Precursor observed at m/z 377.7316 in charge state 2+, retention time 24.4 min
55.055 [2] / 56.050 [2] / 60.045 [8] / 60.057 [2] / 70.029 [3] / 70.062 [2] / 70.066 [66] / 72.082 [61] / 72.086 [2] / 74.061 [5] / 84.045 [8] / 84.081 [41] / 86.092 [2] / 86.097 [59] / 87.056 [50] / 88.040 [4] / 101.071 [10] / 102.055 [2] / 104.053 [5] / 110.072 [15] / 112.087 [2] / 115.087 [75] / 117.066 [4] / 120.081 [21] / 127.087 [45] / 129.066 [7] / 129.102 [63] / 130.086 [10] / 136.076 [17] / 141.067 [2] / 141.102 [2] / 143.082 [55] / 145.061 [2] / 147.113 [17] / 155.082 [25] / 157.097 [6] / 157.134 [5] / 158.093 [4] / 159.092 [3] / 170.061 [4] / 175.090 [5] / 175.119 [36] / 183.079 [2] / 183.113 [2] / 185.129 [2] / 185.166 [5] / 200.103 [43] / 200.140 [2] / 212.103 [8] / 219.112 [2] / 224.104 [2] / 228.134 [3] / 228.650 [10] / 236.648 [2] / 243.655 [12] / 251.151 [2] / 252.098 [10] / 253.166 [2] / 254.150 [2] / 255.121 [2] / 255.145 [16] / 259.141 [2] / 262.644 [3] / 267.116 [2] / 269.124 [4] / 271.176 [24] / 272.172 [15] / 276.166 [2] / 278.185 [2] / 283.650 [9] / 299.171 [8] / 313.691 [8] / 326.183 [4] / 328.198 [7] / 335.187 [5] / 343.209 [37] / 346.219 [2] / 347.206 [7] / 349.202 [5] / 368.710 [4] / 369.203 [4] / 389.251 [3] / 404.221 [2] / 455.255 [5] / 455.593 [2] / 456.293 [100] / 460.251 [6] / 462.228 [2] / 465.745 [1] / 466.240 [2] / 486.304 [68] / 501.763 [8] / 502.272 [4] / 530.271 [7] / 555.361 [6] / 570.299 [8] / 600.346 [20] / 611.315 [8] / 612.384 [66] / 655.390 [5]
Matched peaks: 175.12 is y1 +R, 272.17 is y2 +P, 343.21 is y3 +A, 456.29 is y4 +I, 228.65 is y4^2+, 555.36 is y5 +V, 278.19 is y5^2+, 612.38 is y6 +G, 143.08 is b2 +AA, 200.10 is b3 +G, 299.17 is b4 +V, 158.09 is y1-NH3, 255.15 is y2-NH3, 326.18 is y3-NH3, 115.09 is a2, 271.18 is a4, 101.07 is internal AG-CO, 129.07 is internal AG, 129.10 is internal GV-CO, 157.10 is internal GV, 157.13 is internal IA-CO, 185.13 is internal IA, 228.13 is internal AGV, 70.07 is Imm-P, 72.08 is Imm-V, 86.10 is Imm-L/I, 112.09 is Imm-R-NH3
Peptide call: AAGVIAPR (0.99)
Elemental formula: C33H59N11O9
Calculated mass: 753.4497 Da
Mass error: -1.4 ppm
Explained intensity: 58%
Backbone bonds with an ion: 6 of 7
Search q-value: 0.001
From protein: Ribosomal silencing factor RsfS (rsfS, A0A3G8M635)
Residues: 88-95
Neutral mass: 753.449 Da
Order taken from the database: none
Likely interfering peptide: GPNPLTR, charge 2, m/z 377.71; its peaks: 155.08 is b2, 269.12 is b3, 276.17 is y2, 389.25 is y3, 486.30 is y4, 600.35 is y5

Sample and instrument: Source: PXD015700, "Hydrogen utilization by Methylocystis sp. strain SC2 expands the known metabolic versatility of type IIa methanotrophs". Material from Methylocystis hydrogenophila was analysed. The sample: strain: SC2; material: cells. Cleavage enzyme: trypsin. Instrument of acquisition: Q Exactive.